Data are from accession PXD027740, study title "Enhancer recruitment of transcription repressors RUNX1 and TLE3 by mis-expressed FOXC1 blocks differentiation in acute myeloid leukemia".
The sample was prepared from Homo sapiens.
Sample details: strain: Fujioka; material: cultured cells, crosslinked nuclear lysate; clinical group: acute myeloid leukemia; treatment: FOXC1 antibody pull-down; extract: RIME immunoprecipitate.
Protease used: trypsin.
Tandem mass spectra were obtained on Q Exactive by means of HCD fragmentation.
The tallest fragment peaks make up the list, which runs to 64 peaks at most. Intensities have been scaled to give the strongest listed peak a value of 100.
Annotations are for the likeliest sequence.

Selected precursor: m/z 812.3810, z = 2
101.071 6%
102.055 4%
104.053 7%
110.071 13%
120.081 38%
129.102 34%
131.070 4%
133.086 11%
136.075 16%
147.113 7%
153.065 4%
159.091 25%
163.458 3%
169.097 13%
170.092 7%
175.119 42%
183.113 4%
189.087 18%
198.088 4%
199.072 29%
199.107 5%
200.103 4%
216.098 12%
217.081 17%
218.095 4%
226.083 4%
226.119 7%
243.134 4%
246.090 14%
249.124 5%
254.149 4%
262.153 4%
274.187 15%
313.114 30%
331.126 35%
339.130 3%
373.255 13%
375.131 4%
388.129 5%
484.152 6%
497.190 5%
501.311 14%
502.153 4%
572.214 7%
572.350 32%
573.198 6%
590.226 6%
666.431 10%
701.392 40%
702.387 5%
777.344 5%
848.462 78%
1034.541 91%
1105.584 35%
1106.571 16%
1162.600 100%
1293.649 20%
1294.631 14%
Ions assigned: 175.119 -> y1 | 274.187 -> y2 | 373.255 -> y3 | 501.311 -> y4 | 572.350 -> y5 | 701.392 -> y6 | 848.462 -> y7 | 1034.541 -> y8 | 1105.584 -> y9 | 1162.600 -> y10 | 1293.649 -> y11 | 217.081 -> b2 | 331.126 -> b3 | 590.226 -> b6 | 199.072 -> b2-H2O | 313.114 -> b3-H2O | 572.214 -> b6-H2O | 573.198 -> b6-NH3 | 189.087 -> a2 | 198.088 -> internal TN-H2O | 200.103 -> internal AQ | 216.098 -> internal TN | 218.095 -> internal NM-CO | 246.090 -> internal NM | 101.071 -> imm(Q) | 102.055 -> imm(E) | 104.053 -> imm(M) | 120.081 -> imm(F) | 159.091 -> imm(W)
Putative peptide: DTNMGAWFEAQVVR
Confidence: 99%
Modifications: none
Chemical formula: C71H106N20O22S
Calculated monoisotopic mass: 1622.7511 Da
Mass error: -2.3 ppm
Cleavages seen: 12 of 13
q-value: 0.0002
Protein match: E3 ubiquitin-protein ligase UHRF1 (UHRF1, Q96T88)
Taxon: Homo sapiens
Observed mass: 1622.747 Da